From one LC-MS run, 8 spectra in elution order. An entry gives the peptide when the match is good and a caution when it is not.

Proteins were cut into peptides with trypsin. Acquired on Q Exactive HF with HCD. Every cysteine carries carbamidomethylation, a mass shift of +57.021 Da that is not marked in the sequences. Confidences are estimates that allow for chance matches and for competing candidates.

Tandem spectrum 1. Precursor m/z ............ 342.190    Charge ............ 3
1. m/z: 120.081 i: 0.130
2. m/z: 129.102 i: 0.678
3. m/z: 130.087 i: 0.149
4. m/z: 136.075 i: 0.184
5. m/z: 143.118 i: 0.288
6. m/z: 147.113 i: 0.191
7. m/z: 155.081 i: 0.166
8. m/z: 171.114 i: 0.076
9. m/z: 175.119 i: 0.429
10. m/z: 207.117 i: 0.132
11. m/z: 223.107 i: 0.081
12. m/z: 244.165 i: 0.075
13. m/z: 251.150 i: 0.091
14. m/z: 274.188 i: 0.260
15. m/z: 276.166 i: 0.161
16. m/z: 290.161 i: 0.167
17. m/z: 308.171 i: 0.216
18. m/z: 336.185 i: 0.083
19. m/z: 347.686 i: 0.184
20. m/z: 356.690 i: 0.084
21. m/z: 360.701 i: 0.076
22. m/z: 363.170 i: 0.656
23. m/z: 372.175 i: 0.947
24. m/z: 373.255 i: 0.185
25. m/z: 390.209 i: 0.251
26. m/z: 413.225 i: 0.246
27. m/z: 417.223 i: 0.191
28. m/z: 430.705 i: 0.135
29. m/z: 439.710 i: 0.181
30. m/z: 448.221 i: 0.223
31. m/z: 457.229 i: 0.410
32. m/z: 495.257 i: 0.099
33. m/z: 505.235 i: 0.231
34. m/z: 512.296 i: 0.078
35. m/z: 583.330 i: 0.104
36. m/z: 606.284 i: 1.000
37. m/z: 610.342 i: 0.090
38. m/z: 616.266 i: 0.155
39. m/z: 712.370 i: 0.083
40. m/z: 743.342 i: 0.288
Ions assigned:
175.119	y1 +R
276.166	y2 +T
413.225	y3 +H
207.117	y3^2+
512.296	y4 +V
583.330	y5 +A
712.370	y6 +E
356.690	y6^2+
347.686	y6-18^2+
495.257	b5-18
336.185	prec-18^3+
Interpretation: QALEAVHTR, probability 0.99
PTMs: none
Bond coverage: 6 of 8
Residues the ladder does not order: Q1-L3

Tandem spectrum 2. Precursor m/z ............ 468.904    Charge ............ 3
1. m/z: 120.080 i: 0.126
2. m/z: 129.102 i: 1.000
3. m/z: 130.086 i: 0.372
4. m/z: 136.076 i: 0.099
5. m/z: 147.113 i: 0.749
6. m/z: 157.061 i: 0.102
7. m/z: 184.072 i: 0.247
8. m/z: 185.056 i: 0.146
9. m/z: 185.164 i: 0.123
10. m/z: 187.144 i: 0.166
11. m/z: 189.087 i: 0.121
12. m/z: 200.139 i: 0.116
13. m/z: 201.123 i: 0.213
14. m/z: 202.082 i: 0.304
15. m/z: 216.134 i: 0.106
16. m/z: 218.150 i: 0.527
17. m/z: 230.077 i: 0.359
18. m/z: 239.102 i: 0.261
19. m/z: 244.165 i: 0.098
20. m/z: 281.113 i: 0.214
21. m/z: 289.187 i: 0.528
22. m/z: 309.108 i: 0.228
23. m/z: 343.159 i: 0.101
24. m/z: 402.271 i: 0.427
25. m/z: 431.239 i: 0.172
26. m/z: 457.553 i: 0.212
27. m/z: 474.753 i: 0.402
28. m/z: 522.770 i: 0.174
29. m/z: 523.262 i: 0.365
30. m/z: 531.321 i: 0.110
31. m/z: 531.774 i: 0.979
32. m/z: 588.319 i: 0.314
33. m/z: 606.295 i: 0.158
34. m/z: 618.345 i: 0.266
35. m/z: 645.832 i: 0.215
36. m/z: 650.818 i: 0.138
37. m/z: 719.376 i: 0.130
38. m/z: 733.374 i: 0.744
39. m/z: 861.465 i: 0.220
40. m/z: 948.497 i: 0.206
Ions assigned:
147.113	y1 +K
218.150	y2 +A
289.187	y3 +A
402.271	y4 +L
618.345	y6 +SE
733.374	y7 +D
861.465	y8 +K
431.239	y8^2+
948.497	y9 +S
474.753	y9^2+
531.774	y10^2+ +N
588.319	y11^2+ +L
645.832	y12^2+ +D
230.077	b2 +ND
343.159	b3 +L
129.102	y1-18
130.086	y1-17
200.139	y2-18
201.123	y2-17
522.770	y10-18^2+
523.262	y10-17^2+
202.082	a2
216.134	internal SK
Interpretation: NDLNSKDSELAAK, probability 0.99
PTMs: none
Bond coverage: 11 of 12
Residues the ladder does not order: S8-E9

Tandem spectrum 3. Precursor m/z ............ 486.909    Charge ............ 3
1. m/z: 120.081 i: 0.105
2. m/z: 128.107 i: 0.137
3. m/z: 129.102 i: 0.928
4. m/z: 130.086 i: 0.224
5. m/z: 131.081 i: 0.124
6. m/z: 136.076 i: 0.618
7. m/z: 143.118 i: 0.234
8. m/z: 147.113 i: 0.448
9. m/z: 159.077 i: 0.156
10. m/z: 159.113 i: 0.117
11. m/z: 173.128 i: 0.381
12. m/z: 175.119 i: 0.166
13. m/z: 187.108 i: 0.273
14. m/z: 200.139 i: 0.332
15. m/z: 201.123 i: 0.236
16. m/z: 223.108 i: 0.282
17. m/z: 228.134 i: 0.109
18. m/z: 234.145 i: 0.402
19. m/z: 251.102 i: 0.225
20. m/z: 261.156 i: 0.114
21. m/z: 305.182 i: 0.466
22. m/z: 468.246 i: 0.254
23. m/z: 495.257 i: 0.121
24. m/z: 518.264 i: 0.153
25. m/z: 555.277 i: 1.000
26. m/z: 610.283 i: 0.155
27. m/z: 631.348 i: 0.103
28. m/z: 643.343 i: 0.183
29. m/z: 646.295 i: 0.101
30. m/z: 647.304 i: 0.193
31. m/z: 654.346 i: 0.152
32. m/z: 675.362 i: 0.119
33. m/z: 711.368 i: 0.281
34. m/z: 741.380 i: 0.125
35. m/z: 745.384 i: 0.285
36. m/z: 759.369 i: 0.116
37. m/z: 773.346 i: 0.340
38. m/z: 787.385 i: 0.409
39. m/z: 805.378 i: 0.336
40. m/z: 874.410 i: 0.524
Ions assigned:
147.113	y1 +K
234.145	y2 +S
305.182	y3 +A
468.246	y4 +Y
555.277	y5 +S
654.346	y6 +V
711.368	y7 +G
518.264	b4
647.304	b5 +E
805.378	b7 +TG
129.102	y1-18
130.086	y1-17
741.380	b7-64
131.081	internal TG-28
159.077	internal TG
159.113	internal VS-28
187.108	internal VS
223.108	internal SY-28
251.102	internal SY
136.076	immonium Y
Interpretation: KLM[+15.9949]EETGVSYASK, probability 0.99
PTMs: oxidation on M3
Bond coverage: 9 of 12
Residues the ladder does not order: K1-E4

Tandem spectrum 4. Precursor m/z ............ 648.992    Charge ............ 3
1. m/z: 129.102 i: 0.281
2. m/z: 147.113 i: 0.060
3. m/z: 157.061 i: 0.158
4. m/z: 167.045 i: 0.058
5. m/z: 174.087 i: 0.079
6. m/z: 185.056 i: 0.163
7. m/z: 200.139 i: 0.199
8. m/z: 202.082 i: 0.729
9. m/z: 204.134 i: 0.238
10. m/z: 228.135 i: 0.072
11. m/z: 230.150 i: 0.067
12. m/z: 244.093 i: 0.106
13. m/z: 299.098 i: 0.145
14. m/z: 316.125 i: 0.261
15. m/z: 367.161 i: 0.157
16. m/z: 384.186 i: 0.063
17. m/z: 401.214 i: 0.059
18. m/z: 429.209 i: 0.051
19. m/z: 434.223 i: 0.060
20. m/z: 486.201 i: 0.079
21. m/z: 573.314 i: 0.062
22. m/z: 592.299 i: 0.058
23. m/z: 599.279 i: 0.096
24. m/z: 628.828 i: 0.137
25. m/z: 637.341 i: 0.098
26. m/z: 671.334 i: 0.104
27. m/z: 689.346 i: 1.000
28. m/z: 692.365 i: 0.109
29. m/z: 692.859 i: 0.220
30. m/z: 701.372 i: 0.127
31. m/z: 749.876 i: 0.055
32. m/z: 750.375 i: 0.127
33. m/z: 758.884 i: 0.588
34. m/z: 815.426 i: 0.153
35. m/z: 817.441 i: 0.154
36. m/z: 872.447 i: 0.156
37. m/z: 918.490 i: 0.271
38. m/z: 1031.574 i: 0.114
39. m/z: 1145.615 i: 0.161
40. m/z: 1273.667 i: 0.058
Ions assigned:
147.113	y1 +K
204.134	y2 +G
434.223	y4 +TE
592.299	y6 +GT
689.346	y7 +P
817.441	y8 +K
918.490	y9 +T
1031.574	y10 +L
1145.615	y11 +N
573.314	y11^2+
1273.667	y12 +Q
637.341	y12^2+
701.372	y13^2+ +Q
758.884	y14^2+ +D
815.426	y15^2+ +I
872.447	y16^2+ +N
202.082	b2 +SN
316.125	b3 +N
429.209	b4 +I
129.102	y1-18
671.334	y7-18
628.828	y12-17^2+
692.365	y13-18^2+
692.859	y13-17^2+
749.876	y14-18^2+
750.375	y14-17^2+
185.056	b2-17
299.098	b3-17
174.087	a2
401.214	a4
200.139	internal NI-28
228.135	internal NI
230.150	internal TK
244.093	internal DQ
Interpretation: SNNIDQQNLTKPGTTEGK, probability 0.99
PTMs: none
Bond coverage: 14 of 17
Residues the ladder does not order: S1-N2, G13-T14, T15-E16

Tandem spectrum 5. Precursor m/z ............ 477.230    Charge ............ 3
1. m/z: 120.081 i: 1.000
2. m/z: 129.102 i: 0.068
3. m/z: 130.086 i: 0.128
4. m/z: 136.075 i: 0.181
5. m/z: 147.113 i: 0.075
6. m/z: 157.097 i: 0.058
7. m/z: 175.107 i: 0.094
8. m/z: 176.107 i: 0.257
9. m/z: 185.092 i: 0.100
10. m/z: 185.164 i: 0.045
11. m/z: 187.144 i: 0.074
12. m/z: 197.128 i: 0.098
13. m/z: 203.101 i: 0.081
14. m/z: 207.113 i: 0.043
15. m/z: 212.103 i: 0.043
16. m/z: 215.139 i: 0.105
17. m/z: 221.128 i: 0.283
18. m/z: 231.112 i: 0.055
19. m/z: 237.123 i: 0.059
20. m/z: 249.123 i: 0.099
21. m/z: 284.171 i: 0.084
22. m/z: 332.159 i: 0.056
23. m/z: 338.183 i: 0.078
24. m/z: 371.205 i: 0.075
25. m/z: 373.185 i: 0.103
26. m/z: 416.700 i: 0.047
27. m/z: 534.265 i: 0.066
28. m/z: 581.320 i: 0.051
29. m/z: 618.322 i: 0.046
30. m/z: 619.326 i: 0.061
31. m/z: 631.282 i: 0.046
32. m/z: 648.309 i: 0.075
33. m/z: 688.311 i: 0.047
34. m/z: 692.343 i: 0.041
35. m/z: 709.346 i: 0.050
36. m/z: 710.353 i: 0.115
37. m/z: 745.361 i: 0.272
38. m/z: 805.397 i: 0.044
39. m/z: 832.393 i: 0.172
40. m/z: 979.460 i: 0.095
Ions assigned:
147.113	y1 +K
284.171	y2 +H
371.205	y3 +S
534.265	y4 +Y
648.309	y5 +N
745.361	y6 +P
373.185	y6^2+
832.393	y7 +S
416.700	y7^2+
979.460	y8 +F
249.123	b2 +FT
129.102	y1-18
130.086	y1-17
631.282	y5-17
231.112	b2-18
332.159	b3-18
221.128	a2
157.097	internal SP-28
175.107	internal TT-28
185.092	internal SP
203.101	internal TT
212.103	internal PN
120.081	immonium F
136.075	immonium Y
Interpretation: FTTTFSPNYSHK, probability 0.99
PTMs: none
Bond coverage: 9 of 11
Residues the ladder does not order: F1-T2

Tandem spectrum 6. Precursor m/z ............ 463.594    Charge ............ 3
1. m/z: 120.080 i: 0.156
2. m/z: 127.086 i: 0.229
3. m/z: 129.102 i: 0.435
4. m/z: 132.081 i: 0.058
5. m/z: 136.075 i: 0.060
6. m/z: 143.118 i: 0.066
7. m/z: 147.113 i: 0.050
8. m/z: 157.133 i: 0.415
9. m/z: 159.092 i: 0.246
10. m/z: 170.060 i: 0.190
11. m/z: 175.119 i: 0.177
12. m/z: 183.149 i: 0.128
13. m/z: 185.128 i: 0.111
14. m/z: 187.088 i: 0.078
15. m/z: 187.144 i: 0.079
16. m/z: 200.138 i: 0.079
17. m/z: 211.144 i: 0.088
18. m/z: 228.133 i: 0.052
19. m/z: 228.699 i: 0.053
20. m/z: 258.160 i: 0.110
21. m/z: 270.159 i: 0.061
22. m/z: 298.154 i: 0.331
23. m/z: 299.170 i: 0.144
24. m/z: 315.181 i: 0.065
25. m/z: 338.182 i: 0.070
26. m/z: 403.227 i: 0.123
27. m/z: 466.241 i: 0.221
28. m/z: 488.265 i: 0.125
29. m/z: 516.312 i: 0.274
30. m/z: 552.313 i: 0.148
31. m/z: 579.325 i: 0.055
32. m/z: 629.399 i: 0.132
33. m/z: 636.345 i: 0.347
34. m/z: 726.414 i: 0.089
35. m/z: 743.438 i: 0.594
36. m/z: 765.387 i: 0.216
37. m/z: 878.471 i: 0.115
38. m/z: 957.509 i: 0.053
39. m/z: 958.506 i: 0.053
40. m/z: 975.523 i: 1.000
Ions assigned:
175.119	y1 +R
338.182	y2 +Y
466.241	y3 +Q
579.325	y4 +L
636.345	y5 +G
765.387	y6 +E
878.471	y7 +L
975.523	y8 +P
488.265	y8^2+
552.313	y9^2+ +K
957.509	y8-18
258.160	a2
183.149	internal PL-28
211.144	internal PL
299.170	internal GLQ
315.181	internal WK
136.075	immonium Y
159.092	immonium W
958.506	y8-18 isotope
Interpretation: VWKPLEGLQYR, probability 0.99
PTMs: none
Bond coverage: 9 of 10
Residues the ladder does not order: V1-W2

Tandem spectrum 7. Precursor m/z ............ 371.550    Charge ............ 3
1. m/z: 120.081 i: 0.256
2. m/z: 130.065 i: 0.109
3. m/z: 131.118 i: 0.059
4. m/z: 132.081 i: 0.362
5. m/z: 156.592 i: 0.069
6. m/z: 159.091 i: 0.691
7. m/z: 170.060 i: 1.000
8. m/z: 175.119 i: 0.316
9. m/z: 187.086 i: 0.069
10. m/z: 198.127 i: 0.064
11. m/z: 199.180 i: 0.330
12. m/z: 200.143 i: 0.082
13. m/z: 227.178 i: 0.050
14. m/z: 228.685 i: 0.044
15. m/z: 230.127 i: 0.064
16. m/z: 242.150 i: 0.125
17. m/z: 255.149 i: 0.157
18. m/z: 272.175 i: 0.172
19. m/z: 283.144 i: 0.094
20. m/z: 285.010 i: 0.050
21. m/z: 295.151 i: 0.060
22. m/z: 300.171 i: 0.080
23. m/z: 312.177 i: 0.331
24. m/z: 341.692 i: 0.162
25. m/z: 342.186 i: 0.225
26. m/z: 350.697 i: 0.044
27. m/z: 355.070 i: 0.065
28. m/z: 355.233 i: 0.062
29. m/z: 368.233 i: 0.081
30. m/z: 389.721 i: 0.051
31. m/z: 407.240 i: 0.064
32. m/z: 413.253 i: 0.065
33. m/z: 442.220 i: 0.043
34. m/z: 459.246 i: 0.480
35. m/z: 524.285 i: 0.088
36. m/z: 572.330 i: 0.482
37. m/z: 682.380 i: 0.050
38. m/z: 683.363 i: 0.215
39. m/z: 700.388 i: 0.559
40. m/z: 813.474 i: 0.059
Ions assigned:
175.119	y1 +R
312.177	y2 +H
156.592	y2^2+
459.246	y3 +F
230.127	y3^2+
572.330	y4 +L
700.388	y5 +Q
350.697	y5^2+
813.474	y6 +I
407.240	y6^2+
300.171	b2 +WL
413.253	b3 +I
295.151	y2-17
442.220	y3-17
683.363	y5-17
342.186	y5-17^2+
524.285	b4-17
272.175	a2
242.150	internal IQ
355.233	internal LIQ
120.081	immonium F
159.091	immonium W
Interpretation: WLIQLFHR, probability 0.99
PTMs: none
Bond coverage: 6 of 7
Residues the ladder does not order: W1-L2

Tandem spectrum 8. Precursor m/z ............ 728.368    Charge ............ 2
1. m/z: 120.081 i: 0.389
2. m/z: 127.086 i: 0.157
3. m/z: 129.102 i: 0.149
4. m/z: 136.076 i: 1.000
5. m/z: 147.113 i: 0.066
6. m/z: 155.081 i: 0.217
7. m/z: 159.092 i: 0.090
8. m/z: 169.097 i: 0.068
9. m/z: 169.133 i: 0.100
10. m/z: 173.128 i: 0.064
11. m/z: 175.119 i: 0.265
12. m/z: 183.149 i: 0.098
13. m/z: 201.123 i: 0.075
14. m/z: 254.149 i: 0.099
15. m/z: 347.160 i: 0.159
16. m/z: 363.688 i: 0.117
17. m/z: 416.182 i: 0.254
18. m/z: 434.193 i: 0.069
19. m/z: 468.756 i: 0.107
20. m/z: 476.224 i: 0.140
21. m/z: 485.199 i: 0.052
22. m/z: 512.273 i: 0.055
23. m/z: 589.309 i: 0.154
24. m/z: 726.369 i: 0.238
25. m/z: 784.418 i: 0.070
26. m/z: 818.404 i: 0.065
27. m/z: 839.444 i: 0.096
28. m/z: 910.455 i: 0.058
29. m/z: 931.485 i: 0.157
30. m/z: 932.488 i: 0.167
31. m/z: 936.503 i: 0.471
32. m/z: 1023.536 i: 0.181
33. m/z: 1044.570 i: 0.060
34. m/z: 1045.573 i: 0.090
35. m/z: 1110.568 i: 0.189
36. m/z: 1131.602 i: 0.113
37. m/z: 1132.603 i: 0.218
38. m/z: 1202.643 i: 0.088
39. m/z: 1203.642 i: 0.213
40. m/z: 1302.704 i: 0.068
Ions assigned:
147.113	y1 +K
129.102	y1-18
120.081	immonium F
Interpretation: NTFAIAMLEGFNK, probability 0.60; alternatively none of these, probability 0.40